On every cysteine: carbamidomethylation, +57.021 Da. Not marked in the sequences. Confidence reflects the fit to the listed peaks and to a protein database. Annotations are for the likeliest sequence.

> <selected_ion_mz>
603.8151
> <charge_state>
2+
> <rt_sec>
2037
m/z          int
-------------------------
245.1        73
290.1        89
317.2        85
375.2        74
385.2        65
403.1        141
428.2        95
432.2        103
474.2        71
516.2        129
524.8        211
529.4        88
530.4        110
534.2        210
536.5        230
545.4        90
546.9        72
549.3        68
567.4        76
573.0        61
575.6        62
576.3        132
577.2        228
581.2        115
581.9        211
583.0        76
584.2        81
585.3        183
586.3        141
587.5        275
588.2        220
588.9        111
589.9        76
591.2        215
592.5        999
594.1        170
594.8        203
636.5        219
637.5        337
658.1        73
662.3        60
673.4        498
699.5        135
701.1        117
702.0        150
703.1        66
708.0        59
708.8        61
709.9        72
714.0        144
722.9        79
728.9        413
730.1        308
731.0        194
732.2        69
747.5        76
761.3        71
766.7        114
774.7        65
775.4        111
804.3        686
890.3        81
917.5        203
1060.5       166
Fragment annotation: 317.2 [y3 +GIK], 432.2 [y4 +D], 545.4 [y5 +L], 673.4 [y7 +AG], 804.3 [y8 +M], 917.5 [y9 +L], 524.8 [y10^2 +M], 290.1 [b3 +SAM], 403.1 [b4 +L], 534.2 [b5 +M], 662.3 [b7 +AG], 775.4 [b8 +L], 890.3 [b9 +D], 1060.5 [b11 +GI], 585.3 [y6-NH3], 385.2 [b4-H2O], 375.2 [a4], 594.8 [p-H2O^2]
Proposed sequence: SAMLMAGLDGIK
Chance of being right: 0.99
Formula: C51H91N13O16S2
Calculated monoisotopic mass: 1205.6148 Da
Error: +0.7 ppm
Intensity explained: 32%
Bonds covered: 8 of 11
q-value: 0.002
Observed mass: 1205.616 Da

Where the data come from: The sample material stems from Mycobacterium tuberculosis variant bovis BCG. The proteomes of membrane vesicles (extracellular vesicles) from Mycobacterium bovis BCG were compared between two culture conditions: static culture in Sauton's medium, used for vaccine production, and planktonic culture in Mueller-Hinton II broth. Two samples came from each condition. The sample: strain: BCG; material: membrane vesicles; extract: SDS-PAGE in-gel tryptic digest. Digestion of the proteins employed trypsin. Instrument | LTQ Orbitrap Velos Pro. Fragment masses are of low resolution, good to about 0.5 m/z.